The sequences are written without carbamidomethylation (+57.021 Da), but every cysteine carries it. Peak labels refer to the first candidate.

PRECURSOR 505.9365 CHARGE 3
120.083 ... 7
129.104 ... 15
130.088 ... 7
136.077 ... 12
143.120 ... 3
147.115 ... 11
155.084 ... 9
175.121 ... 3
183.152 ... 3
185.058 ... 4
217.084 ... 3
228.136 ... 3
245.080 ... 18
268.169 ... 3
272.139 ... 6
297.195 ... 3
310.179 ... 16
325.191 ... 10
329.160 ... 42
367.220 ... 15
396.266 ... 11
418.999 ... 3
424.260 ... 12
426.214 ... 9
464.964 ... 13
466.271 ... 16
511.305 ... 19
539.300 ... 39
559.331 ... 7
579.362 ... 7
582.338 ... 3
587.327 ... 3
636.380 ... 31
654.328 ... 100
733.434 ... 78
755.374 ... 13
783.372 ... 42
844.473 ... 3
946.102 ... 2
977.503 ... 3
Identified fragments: 147.115 [y1 +K], 310.179 [y2 +Y], 466.271 [y4 +GV], 579.362 [y5 +L], 636.380 [y6 +G], 733.434 [y7 +P], 367.220 [y7++], 977.503 [y9 +DE], 272.139 [b2 +RD], 329.160 [b3 +G], 426.214 [b4 +P], 539.300 [b5 +L], 654.328 [b6 +D], 783.372 [b7 +E], 129.104 [y1-H2O], 130.088 [y1-NH3], 844.473 [y8-H2O], 511.305 [a5], 755.374 [a7], 155.084 [internal GP], 217.084 [internal DE-CO], 228.136 [internal GLG], 245.080 [internal DE], 268.169 [internal GPL], 325.191 [internal PGLG], 424.260 [internal PGLGV], 587.327 [internal PGLGVY], 136.077 [imm(Y)]
Matches:
* RDGPLDEPGLGVYK, very high
Modifications: none | Elemental formula: C67H106N18O22 | Bond coverage: 11 of 13 | Protein: Rhomboid-related protein 1 (RHBDL1, O75783) | Location: 154-167 | Protein's organism: Homo sapiens | Precursor neutral mass: 1514.788 Da | Stretches of unproven order: R1-D2, G11-V12

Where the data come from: The analysed material came from Homo sapiens. The experiment used HCD for fragmentation.